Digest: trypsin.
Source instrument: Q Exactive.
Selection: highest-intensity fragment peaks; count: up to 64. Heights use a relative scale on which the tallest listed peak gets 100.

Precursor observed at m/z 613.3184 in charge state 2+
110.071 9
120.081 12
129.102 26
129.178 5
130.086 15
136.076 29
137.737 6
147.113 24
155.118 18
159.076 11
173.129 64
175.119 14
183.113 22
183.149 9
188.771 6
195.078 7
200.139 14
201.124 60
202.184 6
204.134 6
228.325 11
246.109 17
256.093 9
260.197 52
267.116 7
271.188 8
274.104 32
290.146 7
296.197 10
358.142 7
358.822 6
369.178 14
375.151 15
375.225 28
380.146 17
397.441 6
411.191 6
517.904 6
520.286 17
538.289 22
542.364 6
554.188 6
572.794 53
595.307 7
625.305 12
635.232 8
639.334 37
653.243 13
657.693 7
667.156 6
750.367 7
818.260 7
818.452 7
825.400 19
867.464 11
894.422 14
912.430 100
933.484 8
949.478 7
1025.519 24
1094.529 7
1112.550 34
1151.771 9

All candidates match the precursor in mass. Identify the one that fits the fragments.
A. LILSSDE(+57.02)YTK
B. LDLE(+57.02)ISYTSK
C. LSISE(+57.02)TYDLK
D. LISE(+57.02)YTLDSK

It is C, LSISE(+57.02)TYDLK. Ion matches (b and y): 2 for A, 2 for B, 10 for C and 3 for D.

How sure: 0.90
Peak labels: y1-H2O = 129.102, y1-NH3 = 130.086, Y immonium = 136.076, y1 = 147.113, a2 = 173.129, b2-H2O = 183.113, b2 = 201.124, internal SE(+57.02)-CO = 246.109, internal SE(+57.02)-H2O = 256.093, y2 = 260.197, internal SE(+57.02) = 274.104, b3-H2O = 296.197, internal SE(+57.02)T = 375.151, y3 = 375.225, internal TYD = 380.146, y4 = 538.289, y5 = 639.334, y6 = 825.400, y7-H2O = 894.422, y7 = 912.430, y8 = 1025.519, y9-H2O = 1094.529, y9 = 1112.550